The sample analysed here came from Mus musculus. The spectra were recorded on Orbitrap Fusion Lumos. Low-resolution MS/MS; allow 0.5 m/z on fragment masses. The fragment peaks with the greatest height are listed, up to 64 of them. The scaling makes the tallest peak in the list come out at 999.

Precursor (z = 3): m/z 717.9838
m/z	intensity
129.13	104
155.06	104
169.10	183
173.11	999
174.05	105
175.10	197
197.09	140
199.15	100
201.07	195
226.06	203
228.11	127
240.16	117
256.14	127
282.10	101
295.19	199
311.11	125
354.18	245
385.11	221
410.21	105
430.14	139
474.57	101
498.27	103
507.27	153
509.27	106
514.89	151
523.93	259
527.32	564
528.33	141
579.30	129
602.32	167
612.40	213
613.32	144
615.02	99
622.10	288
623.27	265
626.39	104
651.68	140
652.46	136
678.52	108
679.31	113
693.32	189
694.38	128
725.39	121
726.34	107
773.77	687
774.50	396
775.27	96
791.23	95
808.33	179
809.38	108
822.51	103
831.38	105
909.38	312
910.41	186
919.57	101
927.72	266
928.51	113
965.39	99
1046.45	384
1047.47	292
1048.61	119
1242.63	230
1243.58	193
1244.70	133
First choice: SLGS[Phospho]EEINPVHTDNFQER
Confidence in the match: 0.90
Also possible: S[Phospho]LGSEEINPVHTDNFQER, probability 0.05
The fragments leave the site open.
Mods: phosphorylation on S4; Molecular formula: C87H135N26O36P; Theoretical neutral mass: 2150.9270 Da; Matched intensity: 33%; Source protein: Fractalkine (Cx3cl1, O35188); Species: Mus musculus; Measured neutral mass: 2150.930 Da
Annotated peaks (top candidate): 173.11: a2, 175.10: y1, 201.07: b2, 240.16: b3-18, 523.93: y8^2, 579.30: y4, 622.10: y10^2 or b11^2, 679.31: y11^2, 693.32: y5, 808.33: y6, 809.38: y6 iso1, 909.38: y7, 1046.45: y8, 1047.47: y8 iso1, 1242.63: y10